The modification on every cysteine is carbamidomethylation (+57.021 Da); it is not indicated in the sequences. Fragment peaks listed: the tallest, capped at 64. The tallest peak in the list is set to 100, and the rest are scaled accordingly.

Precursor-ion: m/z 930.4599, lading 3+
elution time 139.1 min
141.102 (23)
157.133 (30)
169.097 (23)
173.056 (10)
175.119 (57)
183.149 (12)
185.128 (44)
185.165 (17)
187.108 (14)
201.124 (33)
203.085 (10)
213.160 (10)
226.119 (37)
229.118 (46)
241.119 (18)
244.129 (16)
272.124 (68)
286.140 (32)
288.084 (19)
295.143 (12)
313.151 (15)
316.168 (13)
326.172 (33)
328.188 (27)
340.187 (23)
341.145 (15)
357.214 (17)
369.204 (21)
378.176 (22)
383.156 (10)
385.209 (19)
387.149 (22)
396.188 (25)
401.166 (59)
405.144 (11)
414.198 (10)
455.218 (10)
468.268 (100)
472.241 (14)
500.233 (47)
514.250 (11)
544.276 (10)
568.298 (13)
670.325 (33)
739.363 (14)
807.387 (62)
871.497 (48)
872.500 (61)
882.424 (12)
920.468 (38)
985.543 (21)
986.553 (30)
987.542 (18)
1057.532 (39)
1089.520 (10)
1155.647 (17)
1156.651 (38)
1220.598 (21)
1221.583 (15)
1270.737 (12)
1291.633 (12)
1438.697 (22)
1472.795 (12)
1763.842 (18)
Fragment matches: 175.12 y1; 369.20 y3; 468.27 y4; 670.33 y6; 807.39 y7; 920.47 y8; 1057.53 y9; 1220.60 y10; 1291.63 y11; 1438.70 y12; 882.42 y15(2+); 173.06 b2; 272.12 b3; 385.21 b4; 500.23 b5; 244.13 a3; 357.21 a4; 472.24 a5; 226.12 PAG internal; 286.14 STP internal; 313.15 PAGS internal; 326.17 DLP internal; 328.19 DVI internal; 414.20 PAGST internal; 544.28 PLDFA internal
Best hit: GDVIDLPAGSTPLDFAYHIHSDVGHR
Reliability: almost certain, 99%
Could also be: none close
Mods: none | Formula: C124H185N35O39 | Monoisotopic mass: 2788.3569 Da | Precursor error: +0.4 ppm | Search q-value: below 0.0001 | Protein match: GTP pyrophosphokinase (relA, B4EUF3) | Species: Proteus mirabilis | Residues the ladder does not order: G1-D2, L6-T11, P12-D14, S21-D22, G24-H25
Likely co-fragmented peptide: AIMASDLGLNPSSAGAIIR [z=2] - 185.13 b2; 316.17 b3; 871.50 y9; 985.54 y10; 1155.65 y12

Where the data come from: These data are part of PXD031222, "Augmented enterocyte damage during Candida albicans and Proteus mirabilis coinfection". Organisms in this study: Candida albicans and Proteus mirabilis HI4320. Enzyme used for proteolysis: trypsin. Note that the instrument was Q Exactive HF.